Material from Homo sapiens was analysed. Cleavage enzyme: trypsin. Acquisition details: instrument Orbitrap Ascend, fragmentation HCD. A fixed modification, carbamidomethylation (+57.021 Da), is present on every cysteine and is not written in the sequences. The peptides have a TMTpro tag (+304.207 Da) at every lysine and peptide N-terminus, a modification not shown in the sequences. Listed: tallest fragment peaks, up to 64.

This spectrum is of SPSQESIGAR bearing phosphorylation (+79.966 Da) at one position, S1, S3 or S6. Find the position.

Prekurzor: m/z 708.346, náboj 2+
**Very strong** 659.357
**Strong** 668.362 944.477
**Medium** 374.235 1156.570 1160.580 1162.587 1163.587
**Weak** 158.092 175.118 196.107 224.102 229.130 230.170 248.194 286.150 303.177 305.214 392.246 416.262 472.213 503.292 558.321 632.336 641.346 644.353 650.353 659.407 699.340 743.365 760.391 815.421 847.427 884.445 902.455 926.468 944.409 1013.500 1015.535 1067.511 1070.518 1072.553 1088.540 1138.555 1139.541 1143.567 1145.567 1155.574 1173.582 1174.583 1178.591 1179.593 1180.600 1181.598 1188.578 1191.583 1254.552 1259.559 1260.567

b1 at 472.213, y8 at 847.427 and y9 at 944.477 can be matched with the modification on S1, but not with it on S3. Evidence: y5 at 503.292, y7 at 760.391 and y9 at 944.477. Fits S1. Does not fit S6. The site of modification is S1; the peptide is S[Phospho]PSQESIGAR.

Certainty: confident
Annotation: 175.118 [y1] | 303.177 [y3] | 416.262 [y4] | 503.292 [y5] | 632.336 [y6] | 760.391 [y7] | 847.427 [y8] | 944.477 [y9] | 472.213 [b1] | 158.092 [y1-17] | 229.130 [y2-17] | 286.150 [y3-17] | 743.365 [y7-17] | 926.468 [y9-18] | 558.321 [b3-98] | 815.421 [b5-98] | 902.455 [b6-98] | 1015.535 [b7-98] | 1072.553 [b8-98] | 659.357 [precursor-98^2+] | 699.340 [precursor-18^2+] | 305.214 [cleaved tag]